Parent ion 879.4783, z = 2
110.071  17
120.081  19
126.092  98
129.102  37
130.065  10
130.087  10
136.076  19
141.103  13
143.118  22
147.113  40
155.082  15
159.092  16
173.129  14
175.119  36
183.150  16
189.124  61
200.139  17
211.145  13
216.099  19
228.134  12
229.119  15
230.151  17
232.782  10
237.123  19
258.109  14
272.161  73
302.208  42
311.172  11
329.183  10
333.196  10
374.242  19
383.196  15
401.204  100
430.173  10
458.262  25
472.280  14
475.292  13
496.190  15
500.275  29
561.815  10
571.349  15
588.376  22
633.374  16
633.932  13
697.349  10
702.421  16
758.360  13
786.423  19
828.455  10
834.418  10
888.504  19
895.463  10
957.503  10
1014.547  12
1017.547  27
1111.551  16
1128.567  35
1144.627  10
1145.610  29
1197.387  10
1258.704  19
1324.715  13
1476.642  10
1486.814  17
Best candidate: (ac)-TKEVIQEWNLTNIK
Estimated probability: 95%
Could also be: nothing close
PTMs: acetylation on the N-terminus; Elemental formula: C79H128N20O25; Calculated monoisotopic mass: 1756.9360 Da; Mass error: +3.5 ppm; Cleavages seen: 11 of 13; Source protein: Talin-1 (TLN1, Q9Y490); Position in protein: 344-357; Taxon: Homo sapiens
Annotation:
110.071  17 unassigned
120.081  19 unassigned
126.092  98 unassigned
129.102  37 y1-H2O+
130.065  10 unassigned
130.087  10 y1-NH3+
136.076  19 unassigned
141.103  13 unassigned
143.118  22 unassigned
147.113  40 y1+
155.082  15 unassigned
159.092  16 immonium W
173.129  14 unassigned
175.119  36 unassigned
183.150  16 unassigned
189.124  61 unassigned
200.139  17 unassigned
211.145  13 unassigned
216.099  19 unassigned
228.134  12 unassigned
229.119  15 unassigned
230.151  17 unassigned
232.782  10 unassigned
237.123  19 unassigned
258.109  14 unassigned
272.161  73 b2+
302.208  42 unassigned
311.172  11 internal NLT-H2O
329.183  10 internal NLT
333.196  10 unassigned
374.242  19 y3+
383.196  15 b3-H2O+
401.204  100 b3+
430.173  10 internal EWN
458.262  25 y4-NH3+
472.280  14 a4+
475.292  13 y4+
496.190  15 unassigned
500.275  29 b4+
561.815  10 unassigned
571.349  15 y5-NH3+
588.376  22 y5+
633.374  16 unassigned
633.932  13 unassigned
697.349  10 unassigned
702.421  16 y6+
758.360  13 unassigned
786.423  19 unassigned
828.455  10 unassigned
834.418  10 unassigned
888.504  19 y7+
895.463  10 unassigned
957.503  10 unassigned
1014.547  12 unassigned
1017.547  27 y8+
1111.551  16 unassigned
1128.567  35 y9-NH3+
1144.627  10 unassigned
1145.610  29 y9+
1197.387  10 unassigned
1258.704  19 y10+
1324.715  13 unassigned
1476.642  10 unassigned
1486.814  17 y12+

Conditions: The sample material stems from Homo sapiens. Sample conditions: clinical group: histologically normal; time: adult; material: platelets; extract: SDS-PAGE gel protein fractionation; method: gel fractionation, LTQ Orbitrap Elite; fraction: 01. Digestion: trypsin. Note that fragmentation was by HCD.